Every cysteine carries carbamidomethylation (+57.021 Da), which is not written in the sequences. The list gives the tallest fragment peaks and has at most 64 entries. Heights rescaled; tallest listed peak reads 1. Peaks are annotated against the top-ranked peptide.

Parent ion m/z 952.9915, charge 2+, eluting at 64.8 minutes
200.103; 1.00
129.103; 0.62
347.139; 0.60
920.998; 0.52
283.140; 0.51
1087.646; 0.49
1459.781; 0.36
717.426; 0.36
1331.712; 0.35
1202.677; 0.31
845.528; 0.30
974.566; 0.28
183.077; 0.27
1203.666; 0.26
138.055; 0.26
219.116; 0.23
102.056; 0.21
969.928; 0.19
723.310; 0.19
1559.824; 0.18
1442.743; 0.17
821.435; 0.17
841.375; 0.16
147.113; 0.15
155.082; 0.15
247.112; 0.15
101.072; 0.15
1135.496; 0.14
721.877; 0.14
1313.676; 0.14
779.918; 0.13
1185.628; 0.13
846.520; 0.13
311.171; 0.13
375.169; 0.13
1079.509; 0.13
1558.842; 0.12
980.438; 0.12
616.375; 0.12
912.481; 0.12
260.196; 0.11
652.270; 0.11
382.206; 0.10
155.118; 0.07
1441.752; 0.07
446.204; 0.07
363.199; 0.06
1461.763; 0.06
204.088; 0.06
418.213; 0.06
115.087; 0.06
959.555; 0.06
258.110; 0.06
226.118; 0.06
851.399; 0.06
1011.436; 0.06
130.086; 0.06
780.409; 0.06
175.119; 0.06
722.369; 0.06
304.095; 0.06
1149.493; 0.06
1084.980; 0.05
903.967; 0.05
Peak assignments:
m/z 147.113: y1
m/z 260.196: y2
m/z 616.375: y5
m/z 717.426: y6
m/z 845.528: y7
m/z 974.566: y8
m/z 1087.646: y9
m/z 1202.677: y10
m/z 1331.712: y11
m/z 1459.781: y12
m/z 1558.842: y13
m/z 779.918: y13++
m/z 200.103: b2
m/z 347.139: b3
m/z 446.204: b4
m/z 129.103: y1-H2O
m/z 130.086: y1-NH3
m/z 1441.752: y12-H2O
m/z 1442.743: y12-NH3
m/z 721.877: y12-NH3++
m/z 183.077: b2-NH3
m/z 283.140: b3-CH4SO
m/z 382.206: b4-CH4SO
m/z 418.213: a4
m/z 219.116: int M[Oxidation]V-CO
m/z 247.112: int M[Oxidation]V
m/z 258.110: int QE
m/z 375.169: int QM[Oxidation]V
m/z 101.072: Q immonium
m/z 102.056: E immonium
Candidate peptides: {"AQM[Oxidation]VQEDLEKTRAELK": "99%"}
Modifications: oxidation on M3 | Molecular formula: C79H137N23O29S | Calculated monoisotopic mass: 1903.9673 Da | Precursor mass error: +0.6 ppm | Explained intensity: 65% | Bonds covered: 12 of 15 | Species: Homo sapiens | Observed mass: 1903.968 Da

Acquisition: The biological source of the sample is Homo sapiens. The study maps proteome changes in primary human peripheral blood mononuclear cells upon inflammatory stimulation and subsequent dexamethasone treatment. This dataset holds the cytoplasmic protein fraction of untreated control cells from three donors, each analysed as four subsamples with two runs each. Sample details: material: peripheral blood mononuclear cells; treatment: untreated control; extract: cytoplasmic proteins; method: LC-MS/MS, Q Exactive. Proteolytic enzyme: trypsin. Frag. method: HCD.